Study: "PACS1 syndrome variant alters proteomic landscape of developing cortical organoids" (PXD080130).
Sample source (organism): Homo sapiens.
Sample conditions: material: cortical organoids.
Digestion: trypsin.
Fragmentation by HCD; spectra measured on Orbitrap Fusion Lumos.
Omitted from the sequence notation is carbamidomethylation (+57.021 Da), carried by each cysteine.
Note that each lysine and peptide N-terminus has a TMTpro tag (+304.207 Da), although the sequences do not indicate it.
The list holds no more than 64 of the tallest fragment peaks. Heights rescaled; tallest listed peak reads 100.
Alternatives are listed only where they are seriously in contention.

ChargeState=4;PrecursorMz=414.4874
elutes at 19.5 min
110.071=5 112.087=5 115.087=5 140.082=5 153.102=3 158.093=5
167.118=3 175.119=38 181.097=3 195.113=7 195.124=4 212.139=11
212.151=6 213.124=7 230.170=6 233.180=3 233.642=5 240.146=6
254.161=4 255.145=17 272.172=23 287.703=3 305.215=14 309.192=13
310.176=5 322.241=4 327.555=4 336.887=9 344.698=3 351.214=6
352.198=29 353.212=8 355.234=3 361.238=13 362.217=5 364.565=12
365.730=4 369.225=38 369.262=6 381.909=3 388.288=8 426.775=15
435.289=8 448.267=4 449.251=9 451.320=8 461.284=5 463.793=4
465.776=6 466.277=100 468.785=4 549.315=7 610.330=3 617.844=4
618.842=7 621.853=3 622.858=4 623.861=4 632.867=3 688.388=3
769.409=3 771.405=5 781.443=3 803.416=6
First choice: KDRT(+79.97)PPPR
Confidence: firm
Mods: phosphorylation on T4; Chemical formula: C57[13C]14H122N17[15N]4O21P; Calculated mass: 1653.9213 Da; Mass error: -0.5 ppm; Intensity explained: 61%; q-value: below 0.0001; Order not shown by the fragments: none
Fragment annotation:
112.087 → Imm-R-NH3
158.093 → y1-NH3
167.118 → int PP-CO
175.119 → y1
195.113 → int PP
233.642 → y4^2
254.161 → y2-H2O
255.145 → y2-NH3
272.172 → y2
305.215 → whole tag
336.887 → b3^3
351.214 → y3-H2O
352.198 → y3-NH3
353.212 → y6-H3PO4^2
369.225 → y3
369.262 → b1^2
426.775 → b2^2
448.267 → y4-H2O
449.251 → y4-NH3
466.277 → y4
549.315 → y5-H3PO4